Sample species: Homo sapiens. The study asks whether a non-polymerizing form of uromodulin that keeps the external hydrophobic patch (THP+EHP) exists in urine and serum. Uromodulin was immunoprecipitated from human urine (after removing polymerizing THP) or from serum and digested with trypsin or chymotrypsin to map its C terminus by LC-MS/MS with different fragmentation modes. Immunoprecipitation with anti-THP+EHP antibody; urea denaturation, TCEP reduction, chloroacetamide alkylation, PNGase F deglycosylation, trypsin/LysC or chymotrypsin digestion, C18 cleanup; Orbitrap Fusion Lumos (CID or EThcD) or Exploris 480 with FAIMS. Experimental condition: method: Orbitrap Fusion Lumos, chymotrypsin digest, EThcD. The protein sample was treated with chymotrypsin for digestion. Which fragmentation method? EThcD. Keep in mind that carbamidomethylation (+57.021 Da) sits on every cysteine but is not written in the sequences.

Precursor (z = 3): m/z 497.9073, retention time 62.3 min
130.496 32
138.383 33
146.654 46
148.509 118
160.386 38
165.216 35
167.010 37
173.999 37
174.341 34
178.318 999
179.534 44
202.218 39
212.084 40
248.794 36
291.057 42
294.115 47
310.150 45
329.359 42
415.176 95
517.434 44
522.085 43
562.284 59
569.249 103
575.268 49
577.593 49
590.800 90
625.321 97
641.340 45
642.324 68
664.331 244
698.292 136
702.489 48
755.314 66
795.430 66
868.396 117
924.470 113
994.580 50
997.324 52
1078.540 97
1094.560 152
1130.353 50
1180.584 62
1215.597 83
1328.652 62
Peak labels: 641.34 [y5], 1094.56 [y10], 625.32 [z5], 795.43 [z7], 924.47 [z8], 1078.54 [z10], 1215.60 [z11], 415.18 [c3], 569.25 [c5], 698.29 [c6], 755.31 [c7], 868.40 [c8], 562.28 [c10^2], 1180.58 [c11], 590.80 [c11^2], 664.33 [c12^2]
Proposed sequence: EMHGPEGLRVGFY
Match confidence: 0.99
Also possible: none
Share of listed intensity explained: 42%
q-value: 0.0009
Residues the ladder does not order: E1-M2, G4-P5, R9-V10